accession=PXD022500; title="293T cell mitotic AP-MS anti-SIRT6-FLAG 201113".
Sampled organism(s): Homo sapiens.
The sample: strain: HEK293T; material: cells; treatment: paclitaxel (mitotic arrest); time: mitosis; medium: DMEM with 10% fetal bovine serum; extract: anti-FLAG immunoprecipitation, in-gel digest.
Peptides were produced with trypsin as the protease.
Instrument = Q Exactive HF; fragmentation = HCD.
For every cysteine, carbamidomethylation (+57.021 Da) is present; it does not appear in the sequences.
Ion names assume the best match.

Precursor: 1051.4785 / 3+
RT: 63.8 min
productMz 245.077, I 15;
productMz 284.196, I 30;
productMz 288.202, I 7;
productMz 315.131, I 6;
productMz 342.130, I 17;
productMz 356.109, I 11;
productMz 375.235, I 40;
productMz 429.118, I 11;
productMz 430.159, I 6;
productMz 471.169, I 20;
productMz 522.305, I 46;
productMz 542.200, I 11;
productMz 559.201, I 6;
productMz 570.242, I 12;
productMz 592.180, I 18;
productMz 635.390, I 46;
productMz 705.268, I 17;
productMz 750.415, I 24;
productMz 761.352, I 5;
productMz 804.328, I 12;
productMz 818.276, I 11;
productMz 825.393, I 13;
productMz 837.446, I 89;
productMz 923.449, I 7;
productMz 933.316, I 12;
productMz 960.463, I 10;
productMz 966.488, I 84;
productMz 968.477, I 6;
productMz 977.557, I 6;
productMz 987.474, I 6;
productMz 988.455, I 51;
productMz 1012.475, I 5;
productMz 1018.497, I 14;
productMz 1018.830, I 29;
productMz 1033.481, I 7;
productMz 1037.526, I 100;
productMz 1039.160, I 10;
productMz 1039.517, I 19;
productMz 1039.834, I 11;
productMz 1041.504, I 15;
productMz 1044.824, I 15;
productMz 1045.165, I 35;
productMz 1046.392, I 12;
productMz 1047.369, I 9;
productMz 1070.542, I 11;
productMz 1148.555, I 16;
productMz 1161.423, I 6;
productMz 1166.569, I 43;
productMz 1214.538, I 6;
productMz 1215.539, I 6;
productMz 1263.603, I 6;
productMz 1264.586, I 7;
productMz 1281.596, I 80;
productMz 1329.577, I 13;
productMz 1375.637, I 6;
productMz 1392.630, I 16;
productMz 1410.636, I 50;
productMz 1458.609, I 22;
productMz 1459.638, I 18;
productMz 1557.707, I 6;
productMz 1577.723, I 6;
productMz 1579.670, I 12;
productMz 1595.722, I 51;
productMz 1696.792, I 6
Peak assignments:
288.202: y2 +IR
375.235: y3 +S
522.305: y4 +F
635.390: y5 +I
750.415: y6 +D
837.446: y7 +S
966.488: y8 +E
1037.526: y9 +A
1166.569: y10 +E
1281.596: y11 +D
1410.636: y12 +E
1595.722: y14 +GQ
284.196: b3 +ALV
825.393: b7
988.455: b8 +Y
1329.577: b11 +PED
1458.609: b12 +E
1148.555: y10-H2O
1392.630: y12-H2O
960.463: a8
245.077: internal ED
315.131: internal GQE
342.130: internal PED
429.118: internal DCH(ox)
430.159: internal GQED
471.169: internal PEDE
542.200: internal LDCH(ox)
570.242: internal PEDEV
592.180: internal DCH(ox)Y
Best match: ALVLDCH(ox)YPEDEVGQEDEAESDIFSIR (more likely than not, 70%)